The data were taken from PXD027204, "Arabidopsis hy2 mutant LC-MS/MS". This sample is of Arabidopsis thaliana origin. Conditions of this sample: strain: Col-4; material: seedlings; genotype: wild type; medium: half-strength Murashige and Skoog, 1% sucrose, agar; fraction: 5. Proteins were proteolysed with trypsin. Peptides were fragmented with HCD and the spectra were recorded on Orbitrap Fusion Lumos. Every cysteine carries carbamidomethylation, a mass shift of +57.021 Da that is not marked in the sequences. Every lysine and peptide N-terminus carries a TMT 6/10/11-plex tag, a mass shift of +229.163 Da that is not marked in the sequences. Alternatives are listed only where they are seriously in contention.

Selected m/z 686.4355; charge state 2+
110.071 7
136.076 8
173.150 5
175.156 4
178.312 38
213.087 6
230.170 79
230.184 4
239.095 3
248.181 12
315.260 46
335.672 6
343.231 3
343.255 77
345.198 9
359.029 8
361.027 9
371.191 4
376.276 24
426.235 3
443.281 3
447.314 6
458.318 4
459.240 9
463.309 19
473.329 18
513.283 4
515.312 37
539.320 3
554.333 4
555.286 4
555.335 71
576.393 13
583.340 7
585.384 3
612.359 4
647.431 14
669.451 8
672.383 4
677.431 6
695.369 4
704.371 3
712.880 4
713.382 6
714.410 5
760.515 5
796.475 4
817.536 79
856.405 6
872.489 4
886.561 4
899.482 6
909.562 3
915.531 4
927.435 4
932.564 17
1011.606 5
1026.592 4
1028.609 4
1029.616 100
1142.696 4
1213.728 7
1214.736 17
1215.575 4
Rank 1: LPN(+0.98)GLALSK
Confidence in the match: almost certain, 99%
Other contenders: n/a
Precursor error: +1.9 ppm; Matched intensity: 68%; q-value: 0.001; Neutral mass: 1370.856 Da; Residues the ladder does not order: none
Peak assignments:
110.071 7 ?
136.076 8 ?
173.150 5 ?
175.156 4 ?
178.312 38 ?
213.087 6 internal-PN(+0.98)
230.170 79 cleaved tag
230.184 4 ?
239.095 3 ?
248.181 12 ?
315.260 46 a1
335.672 6 ?
343.231 3 ?
343.255 77 b1
345.198 9 ?
359.029 8 ?
361.027 9 ?
371.191 4 ?
376.276 24 y1
426.235 3 ?
443.281 3 ?
447.314 6 ?
458.318 4 ?
459.240 9 ?
463.309 19 y2
473.329 18 ?
513.283 4 ?
515.312 37 y8^2+
539.320 3 ?
554.333 4 ?
555.286 4 ?
555.335 71 b3
576.393 13 y3
583.340 7 ?
585.384 3 ?
612.359 4 b4
647.431 14 y4
669.451 8 ?
672.383 4 ?
677.431 6 parent-18^2+
695.369 4 ?
704.371 3 ?
712.880 4 ?
713.382 6 ?
714.410 5 ?
760.515 5 y5
796.475 4 b6
817.536 79 y6
856.405 6 ?
872.489 4 ?
886.561 4 ?
899.482 6 ?
909.562 3 b7
915.531 4 y7-17
927.435 4 ?
932.564 17 y7
1011.606 5 y8-18
1026.592 4 ?
1028.609 4 ?
1029.616 100 y8
1142.696 4 ?
1213.728 7 ?
1214.736 17 ?
1215.575 4 ?